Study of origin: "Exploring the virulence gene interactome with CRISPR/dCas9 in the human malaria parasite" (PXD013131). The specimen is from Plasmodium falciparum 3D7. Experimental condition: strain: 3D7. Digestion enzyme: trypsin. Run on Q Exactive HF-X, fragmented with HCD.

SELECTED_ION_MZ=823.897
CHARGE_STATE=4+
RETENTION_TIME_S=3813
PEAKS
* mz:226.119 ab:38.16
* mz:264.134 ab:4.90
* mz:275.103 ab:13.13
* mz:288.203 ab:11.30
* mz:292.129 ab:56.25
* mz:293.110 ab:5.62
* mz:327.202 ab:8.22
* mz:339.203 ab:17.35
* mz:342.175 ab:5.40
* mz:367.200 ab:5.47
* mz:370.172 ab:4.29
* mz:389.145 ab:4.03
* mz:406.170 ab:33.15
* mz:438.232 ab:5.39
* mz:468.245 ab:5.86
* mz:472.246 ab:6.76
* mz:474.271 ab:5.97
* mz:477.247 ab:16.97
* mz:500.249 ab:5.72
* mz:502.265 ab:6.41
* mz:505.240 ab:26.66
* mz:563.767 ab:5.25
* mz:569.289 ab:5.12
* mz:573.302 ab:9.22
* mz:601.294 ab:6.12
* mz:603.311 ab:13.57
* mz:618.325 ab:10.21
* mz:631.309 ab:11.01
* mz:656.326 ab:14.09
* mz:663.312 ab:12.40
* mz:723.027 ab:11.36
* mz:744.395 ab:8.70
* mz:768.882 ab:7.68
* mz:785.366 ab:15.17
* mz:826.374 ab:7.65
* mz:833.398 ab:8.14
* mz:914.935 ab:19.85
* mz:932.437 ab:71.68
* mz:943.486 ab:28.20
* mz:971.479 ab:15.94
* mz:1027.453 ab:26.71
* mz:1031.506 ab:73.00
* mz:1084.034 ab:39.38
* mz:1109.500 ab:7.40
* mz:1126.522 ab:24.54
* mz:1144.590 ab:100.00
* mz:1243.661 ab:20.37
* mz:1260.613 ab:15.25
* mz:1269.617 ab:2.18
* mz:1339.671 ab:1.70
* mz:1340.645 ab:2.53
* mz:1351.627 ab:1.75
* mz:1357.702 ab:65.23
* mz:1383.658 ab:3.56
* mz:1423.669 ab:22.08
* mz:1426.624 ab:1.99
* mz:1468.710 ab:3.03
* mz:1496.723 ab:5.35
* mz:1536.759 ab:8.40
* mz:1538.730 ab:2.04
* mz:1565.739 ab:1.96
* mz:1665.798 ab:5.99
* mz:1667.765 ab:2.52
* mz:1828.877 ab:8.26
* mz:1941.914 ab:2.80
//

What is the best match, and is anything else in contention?
1) NKQEYYSNVPQIYEIYDTTPKDEGELR, probability 99%

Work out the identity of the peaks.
{"226.119": "b2-NH3", "288.203": "y2", "327.202": "internal TPK", "339.203": "internal PQI", "472.246": "y8^2", "474.271": "y4", "500.249": "b4", "502.265": "internal PQIY", "563.767": "b9^2", "573.302": "y10^2", "603.311": "y5", "631.309": "internal PQIYE", "663.312": "b5", "723.027": "y18^3", "744.395": "internal PQIYEI", "768.882": "y13^2", "826.374": "b6", "833.398": "y14^2", "914.935": "y15^2", "943.486": "y8", "971.479": "y16^2", "1027.453": "b8", "1084.034": "y18^2", "1109.500": "b9-NH3", "1126.522": "b9", "1260.613": "y11", "1351.627": "b11", "1423.669": "y12", "1536.759": "y13", "1665.798": "y14", "1828.877": "y15"}

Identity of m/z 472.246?
The ion observed at m/z 472.246 is y8^2. It represents the last 8 residues (PKDEGELR), charge 2+.

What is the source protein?
Uncharacterized protein (PF3D7_1328300, Q8IE43), residues 91 to 117.

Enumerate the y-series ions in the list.
y2, y4, y5, y8, y10, y11, y12, y13, y14, y15, y16 and y18.

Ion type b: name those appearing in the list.
b4, b5, b6, b8, b9 and b11.